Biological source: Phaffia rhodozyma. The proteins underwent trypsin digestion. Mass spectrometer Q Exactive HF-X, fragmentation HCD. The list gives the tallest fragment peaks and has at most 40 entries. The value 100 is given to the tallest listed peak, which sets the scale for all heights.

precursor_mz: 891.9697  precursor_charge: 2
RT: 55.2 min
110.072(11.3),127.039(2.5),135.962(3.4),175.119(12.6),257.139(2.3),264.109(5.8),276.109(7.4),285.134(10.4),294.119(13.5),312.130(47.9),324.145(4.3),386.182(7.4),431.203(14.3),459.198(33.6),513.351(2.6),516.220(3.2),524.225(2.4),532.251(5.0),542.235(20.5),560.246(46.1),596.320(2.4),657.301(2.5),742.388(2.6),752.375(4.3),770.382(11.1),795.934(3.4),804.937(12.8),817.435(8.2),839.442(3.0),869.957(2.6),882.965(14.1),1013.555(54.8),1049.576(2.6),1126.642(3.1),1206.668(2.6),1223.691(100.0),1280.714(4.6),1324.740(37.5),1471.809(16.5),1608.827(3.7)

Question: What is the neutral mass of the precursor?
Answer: (m/z − 1.00728) × 2 = 1781.925 Da.

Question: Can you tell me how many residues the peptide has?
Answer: The peptide has 16 residues.

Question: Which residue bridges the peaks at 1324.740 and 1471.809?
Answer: Peak-to-peak difference 147.069; matches phenylalanine (F), residue mass 147.068.

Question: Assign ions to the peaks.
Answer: imm(H) 110.072, y1 175.119, internal HF-CO 257.139, internal HF 285.134, b3-H2O 294.119, b3 312.130, internal HFT 386.182, a4 431.203, b4 459.198, y4 513.351, a5 532.251, b5-H2O 542.235, b5 560.246, b6 657.301, a7 742.388, b7-H2O 752.375, b7 770.382, y14-H2O^2 795.934, y14^2 804.937, y7 817.435, y15-H2O^2 839.442, parent-H2O^2 882.965, y9 1013.555, y10 1126.642, y11-NH3 1206.668, y11 1223.691, y12 1324.740, y13 1471.809, b15 1608.827

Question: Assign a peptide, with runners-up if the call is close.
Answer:
* SSHFTPIPVGC[Carbamidomethyl]SPLKR (0.99)

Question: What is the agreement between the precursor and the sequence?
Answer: The m/z should be 891.9696 in theory, so the error is +0.1 ppm.

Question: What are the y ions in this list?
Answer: y1, y4, y7, y9, y10, y11, y12, y13 and y14.